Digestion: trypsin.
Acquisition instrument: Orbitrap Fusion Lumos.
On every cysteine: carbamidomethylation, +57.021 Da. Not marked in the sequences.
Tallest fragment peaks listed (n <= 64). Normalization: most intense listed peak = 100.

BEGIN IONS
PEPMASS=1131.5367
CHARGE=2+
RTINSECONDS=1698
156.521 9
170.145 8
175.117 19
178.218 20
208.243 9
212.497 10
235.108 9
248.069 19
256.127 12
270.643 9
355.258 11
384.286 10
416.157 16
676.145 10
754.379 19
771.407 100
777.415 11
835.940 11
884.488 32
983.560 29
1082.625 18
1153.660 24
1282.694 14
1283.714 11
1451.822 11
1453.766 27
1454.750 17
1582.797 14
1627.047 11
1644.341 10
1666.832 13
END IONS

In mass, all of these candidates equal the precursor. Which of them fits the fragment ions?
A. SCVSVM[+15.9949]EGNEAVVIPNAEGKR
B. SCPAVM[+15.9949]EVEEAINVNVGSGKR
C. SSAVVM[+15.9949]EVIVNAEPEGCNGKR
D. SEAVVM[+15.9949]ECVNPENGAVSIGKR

A
The b and y ions that match come to 10 for A, 3 for B, 1 for C and 1 for D.

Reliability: confident, 99%
Peak annotations: 771.407 [y7]; 884.488 [y8]; 983.560 [y9]; 1453.766 [y14]; 1153.660 [y11]; 754.379 [y7-NH3]; 248.069 [b2]; 175.117 [y1]; 1082.625 [y10]; 416.157 [b4-H2O]; 1282.694 [y12]; 1582.797 [y15]